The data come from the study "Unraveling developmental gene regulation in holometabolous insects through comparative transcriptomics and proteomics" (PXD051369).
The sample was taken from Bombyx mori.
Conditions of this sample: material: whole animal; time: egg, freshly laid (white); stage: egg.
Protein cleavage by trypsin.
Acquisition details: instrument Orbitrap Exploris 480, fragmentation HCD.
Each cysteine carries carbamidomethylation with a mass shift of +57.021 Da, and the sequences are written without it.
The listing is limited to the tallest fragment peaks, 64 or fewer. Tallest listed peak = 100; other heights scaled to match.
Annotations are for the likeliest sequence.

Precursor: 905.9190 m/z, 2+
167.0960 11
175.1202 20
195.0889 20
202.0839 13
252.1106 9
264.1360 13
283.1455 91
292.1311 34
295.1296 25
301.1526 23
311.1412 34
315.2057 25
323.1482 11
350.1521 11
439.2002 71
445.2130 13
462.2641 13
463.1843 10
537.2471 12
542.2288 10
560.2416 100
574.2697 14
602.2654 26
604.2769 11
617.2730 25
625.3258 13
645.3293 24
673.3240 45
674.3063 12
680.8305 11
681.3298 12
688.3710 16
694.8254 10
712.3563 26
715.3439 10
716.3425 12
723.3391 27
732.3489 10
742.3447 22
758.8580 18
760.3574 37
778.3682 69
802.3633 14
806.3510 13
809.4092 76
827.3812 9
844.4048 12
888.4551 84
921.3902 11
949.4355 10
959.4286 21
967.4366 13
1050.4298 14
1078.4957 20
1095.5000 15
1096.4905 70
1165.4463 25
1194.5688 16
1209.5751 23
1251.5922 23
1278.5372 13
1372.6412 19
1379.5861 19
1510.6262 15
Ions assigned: 295.1296: y(2) +FE; 617.2730: y(6); 716.3425: y(7) +V; 844.4048: y(8) +Q; 959.4286: y(9) +D; 1096.4905: y(10) +H; 1209.5751: y(11) +I; 1372.6412: y(12) +Y; 311.1412: b(2) +FY; 439.2002: b(3) +Q; 602.2654: b(4) +Y; 715.3439: b(5) +I; 967.4366: b(7) +HD; 1095.5000: b(8) +Q; 1194.5688: b(9) +V; 1251.5922: b(10) +G; 694.8254: b(11)++ +H; 723.3391: b(12)++ +G; 758.8580: b(13)++ +A; 827.3812: y(8)-NH3; 742.3447: y(13)-NH3++; 949.4355: b(7)-H2O; 283.1455: a(2); 574.2697: a(4); 167.0960: GH-CO internal; 195.0889: GH internal; 252.1106: GHG internal; 264.1360: YQ-CO internal; 292.1311: YQ internal; 323.1482: GHGA internal
Assignment: FYQYIHDQVGHGAFE - 0.99
Calculated monoisotopic mass: 1809.8111 Da | Share of listed intensity explained: 46% | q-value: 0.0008 | Protein's organism: Bombyx mori | Neutral mass: 1809.823 Da | Specificity: one end was not made by the enzyme | Stretches of unproven order: F1-Y2, F14-E15